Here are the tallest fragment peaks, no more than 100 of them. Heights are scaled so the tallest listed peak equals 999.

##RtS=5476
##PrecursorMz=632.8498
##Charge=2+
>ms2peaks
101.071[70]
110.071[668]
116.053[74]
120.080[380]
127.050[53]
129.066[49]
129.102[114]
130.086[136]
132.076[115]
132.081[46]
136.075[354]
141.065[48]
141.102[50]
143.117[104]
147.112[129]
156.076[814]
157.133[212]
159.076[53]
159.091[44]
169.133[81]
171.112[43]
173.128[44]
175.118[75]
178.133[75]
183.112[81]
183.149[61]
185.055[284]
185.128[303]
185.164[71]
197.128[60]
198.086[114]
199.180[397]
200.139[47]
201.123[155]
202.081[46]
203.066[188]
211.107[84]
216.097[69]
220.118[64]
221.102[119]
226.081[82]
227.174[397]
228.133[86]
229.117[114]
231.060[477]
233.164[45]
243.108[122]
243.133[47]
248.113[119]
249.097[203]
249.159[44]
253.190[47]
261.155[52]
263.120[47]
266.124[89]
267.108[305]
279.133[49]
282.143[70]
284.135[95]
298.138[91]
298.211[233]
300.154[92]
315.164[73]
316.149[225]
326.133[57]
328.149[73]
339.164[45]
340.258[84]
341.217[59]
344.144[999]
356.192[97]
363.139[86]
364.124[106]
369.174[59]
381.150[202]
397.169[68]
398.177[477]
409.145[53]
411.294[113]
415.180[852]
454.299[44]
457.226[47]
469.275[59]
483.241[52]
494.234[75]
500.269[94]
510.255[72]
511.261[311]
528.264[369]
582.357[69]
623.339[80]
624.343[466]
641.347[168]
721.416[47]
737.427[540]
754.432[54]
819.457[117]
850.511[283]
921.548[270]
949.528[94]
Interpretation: DDIAIILINQH [high]
Modified residues: none
Chemical formula: C56H93N15O18
Calculated mass: 1263.6823 Da
Error: +2.2 ppm
Share of listed intensity explained: 69%
Cleavages seen: 9 of 10
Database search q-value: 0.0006
From protein: V-type proton ATPase subunit F (bma-vha-9, A0A1I9G267)
Location: 62-72
Organism: Brugia malayi
Order not shown by the fragments: none
Fragment annotation:
* 101.07 = imm Q
* 110.07 = imm H
* 156.08 = y1
* 157.13 = internal IA-CO
* 185.13 = internal IA
* 199.18 = internal II-CO
* 200.14 = internal IN-CO
* 201.12 = internal DI-CO
* 203.07 = a2
* 227.17 = internal II
* 228.13 = internal IN
* 229.12 = internal DI
* 231.06 = b2
* 243.11 = internal NQ
* 266.12 = y2-H2O
* 267.11 = y2-NH3
* 284.14 = y2
* 298.21 = internal IAI
* 300.15 = internal DIA
* 316.15 = a3
* 326.13 = b3-H2O
* 340.26 = internal IIL
* 341.22 = internal LIN
* 344.14 = b3
* 356.19 = internal INQ
* 381.15 = y3-NH3
* 397.17 = b4-H2O
* 398.18 = y3
* 411.29 = internal IAII
* 415.18 = b4
* 454.30 = internal ILIN
* 469.28 = internal LINQ
* 494.23 = y4-NH3
* 500.27 = a5
* 510.26 = b5-H2O
* 511.26 = y4
* 528.26 = b5
* 623.34 = b6-H2O
* 624.34 = y5
* 641.35 = b6
* 737.43 = y6
* 754.43 = b7
* 850.51 = y7
* 921.55 = y8

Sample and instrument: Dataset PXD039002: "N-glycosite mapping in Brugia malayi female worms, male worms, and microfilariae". Derived from Brugia malayi. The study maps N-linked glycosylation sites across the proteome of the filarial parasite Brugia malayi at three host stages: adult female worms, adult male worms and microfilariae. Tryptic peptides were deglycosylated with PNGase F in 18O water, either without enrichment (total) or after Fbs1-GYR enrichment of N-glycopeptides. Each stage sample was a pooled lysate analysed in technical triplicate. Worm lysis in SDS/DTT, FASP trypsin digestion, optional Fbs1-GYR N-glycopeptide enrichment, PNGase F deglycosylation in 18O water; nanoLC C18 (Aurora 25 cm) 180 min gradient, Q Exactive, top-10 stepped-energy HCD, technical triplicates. Experimental condition: material: microfilariae; time: microfilariae; treatment: PNGase F deglycosylation in 18O water; extract: total tryptic peptides (no enrichment). Proteolysis: trypsin. Instrument used: Q Exactive. Fragmentation used: HCD.